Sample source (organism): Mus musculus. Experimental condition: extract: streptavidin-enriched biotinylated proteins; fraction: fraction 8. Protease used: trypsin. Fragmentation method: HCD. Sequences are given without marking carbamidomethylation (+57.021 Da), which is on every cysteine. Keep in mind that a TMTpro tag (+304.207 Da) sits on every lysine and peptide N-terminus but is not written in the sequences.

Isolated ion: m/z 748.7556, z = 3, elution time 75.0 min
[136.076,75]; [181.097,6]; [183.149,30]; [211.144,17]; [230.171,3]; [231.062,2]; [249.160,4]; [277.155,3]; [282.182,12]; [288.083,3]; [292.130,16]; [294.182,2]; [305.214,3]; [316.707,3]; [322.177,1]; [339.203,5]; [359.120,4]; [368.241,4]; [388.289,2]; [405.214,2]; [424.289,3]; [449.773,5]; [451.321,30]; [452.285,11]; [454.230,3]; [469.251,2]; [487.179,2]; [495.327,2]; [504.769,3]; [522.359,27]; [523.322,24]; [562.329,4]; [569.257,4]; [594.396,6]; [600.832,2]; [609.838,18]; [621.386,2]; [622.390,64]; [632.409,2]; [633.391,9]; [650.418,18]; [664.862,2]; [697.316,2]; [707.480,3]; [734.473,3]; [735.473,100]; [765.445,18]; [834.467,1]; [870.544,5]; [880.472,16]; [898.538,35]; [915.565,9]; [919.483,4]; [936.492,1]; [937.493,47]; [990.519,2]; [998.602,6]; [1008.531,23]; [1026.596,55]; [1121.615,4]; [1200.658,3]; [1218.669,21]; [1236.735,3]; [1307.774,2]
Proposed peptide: FAVLYQPLAGN(deam)DQAK
Posterior probability: 99%
Other possibilities: -
Calculated mass: 2243.2447 Da | Mass error: +0.1 ppm | Matched intensity: 94% | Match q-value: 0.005 | Taxon: Mus musculus | Precursor neutral mass: 2243.245 Da | Order not shown by the fragments: none
Annotated peaks:
136.08 → immonium Y
183.15 → internal-PL-CO
211.14 → internal-PL
231.06 → internal-N(deam)D
249.16 → internal-LY-CO
277.16 → internal-LY
282.18 → internal-PLA
288.08 → internal-GN(deam)D
292.13 → internal-YQ
305.21 → whole tag
339.20 → internal-QPL
359.12 → internal-N(deam)DQ
405.21 → internal-LYQ
424.29 → a1
451.32 → y1
452.29 → b1
454.23 → internal-PLAGN(deam)
469.25 → y6^2+
495.33 → a2
504.77 → y7^2+
522.36 → y2
523.32 → b2
569.26 → internal-PLAGN(deam)D
594.40 → a3
600.83 → y9-H2O^2+
609.84 → y9^2+
622.39 → b3
632.41 → y3-H2O
633.39 → y3-NH3
650.42 → y3
664.86 → y10-H2O^2+
707.48 → a4
735.47 → b4
765.45 → y4
870.54 → a5
880.47 → y5
898.54 → b5
919.48 → y6-H2O
937.49 → y6
990.52 → y7-H2O
998.60 → a6
1008.53 → y7
1026.60 → b6
1121.62 → y8
1200.66 → y9-H2O
1218.67 → y9
1236.74 → b8
1307.77 → b9